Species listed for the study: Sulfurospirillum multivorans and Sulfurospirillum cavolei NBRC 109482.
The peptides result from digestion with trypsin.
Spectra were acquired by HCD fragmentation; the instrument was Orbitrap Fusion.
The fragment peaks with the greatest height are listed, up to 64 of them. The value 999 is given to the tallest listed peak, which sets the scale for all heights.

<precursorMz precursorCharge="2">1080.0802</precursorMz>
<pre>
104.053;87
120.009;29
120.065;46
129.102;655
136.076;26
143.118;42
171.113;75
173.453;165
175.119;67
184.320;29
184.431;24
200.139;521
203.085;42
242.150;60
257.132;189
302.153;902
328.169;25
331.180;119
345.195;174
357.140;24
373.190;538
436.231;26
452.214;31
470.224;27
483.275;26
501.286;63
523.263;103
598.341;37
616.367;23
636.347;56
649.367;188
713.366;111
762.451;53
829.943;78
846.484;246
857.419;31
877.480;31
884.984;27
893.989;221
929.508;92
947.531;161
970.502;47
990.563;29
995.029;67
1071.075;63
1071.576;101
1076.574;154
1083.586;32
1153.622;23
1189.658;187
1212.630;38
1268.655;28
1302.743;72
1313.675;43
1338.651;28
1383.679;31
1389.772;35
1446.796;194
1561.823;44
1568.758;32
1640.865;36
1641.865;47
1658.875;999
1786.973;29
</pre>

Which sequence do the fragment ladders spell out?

Converting the precursor at m/z 1080.0802 (2+) to neutral mass gives 2158.146 Da.

y ions in order from the C-terminus, measured from water plus a proton (19.018):
y1 175.119: +156.101 = R
y3 436.231: +261.112 = a gap (could be F + N, in either order)
y4 523.263: +87.032 = S
y5 636.347: +113.084 = L/I
y7 846.484: +210.137 = a gap (could be L/I + P, in either order)
y8 947.531: +101.047 = T
y9 1076.574: +129.043 = E
y10 1189.658: +113.084 = L/I
y11 1302.743: +113.085 = L/I
y12 1389.772: +87.029 = S
y13 1446.796: +57.024 = G
y14 1561.823: +115.027 = D
y15 1658.875: +97.052 = P
y16 1786.973: +128.098 = K
MH+ minus the last y ion: 372.18 = an open gap

b series, reading in from the N-terminus, initial value a proton (1.007):
b2 171.113: +170.106 = a gap (could be A + V, or G + L/I, in either order)
b3 302.153: +131.040 = M
b4 373.190: +71.037 = A
b5 501.286: +128.096 = K
b6 598.341: +97.055 = P
b7 713.366: +115.025 = D
b9 857.419: +144.053 = a gap (could be G + S, in either order)
b10 970.502: +113.083 = L/I
b11 1083.586: +113.084 = L/I
b12 1212.630: +129.044 = E
b13 1313.675: +101.045 = T

Partial sequence: [170.106]MAKPDGSLLET[210.137]LS[261.112]R. L is written for L/I.

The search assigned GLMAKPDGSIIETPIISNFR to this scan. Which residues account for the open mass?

GL accounts for the 170.106 gap (calc. 170.106).
PI accounts for the 210.137 gap (calc. 210.137).
NF accounts for the 261.112 gap (calc. 261.111).
The whole peptide comes to 2158.146 Da, against 2158.146 measured.

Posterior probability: 99%
Annotated peaks:
y1	175.119
y3	436.231
y4	523.263
y5	636.347
y7	846.484
y8	947.531
y9	1076.574
y10	1189.658
y11	1302.743
y12	1389.772
y13	1446.796
y14	1561.823
y15	1658.875
y15^2	829.943
y16	1786.973
y16^2	893.989
y17^2	929.508
y18^2	995.029
b2	171.113
b3	302.153
b4	373.190
b5	501.286
b6	598.341
b7	713.366
b9	857.419
b10	970.502
b11	1083.586
b12	1212.630
b13	1313.675
y15-H2O	1640.865
y16-H2O^2	884.984
b5-H2O	483.275
a2	143.118
a4	345.195
prec-H2O^2	1071.075
prec-NH3^2	1071.576
internal-AK	200.139
internal-MA	203.085
internal-MAK	331.180
internal-PDGS	357.140
internal-PDGSI	470.224
Imm-M	104.053
y15-H2O 13C	1641.865
Probably mixed in: VSGGYEGQDDYLDIPTYIR [z=2] - y5 649.367, y6 762.451, y7 877.480, y8 990.563, y9 1153.622, y10 1268.655, y11 1383.679, y13 1568.758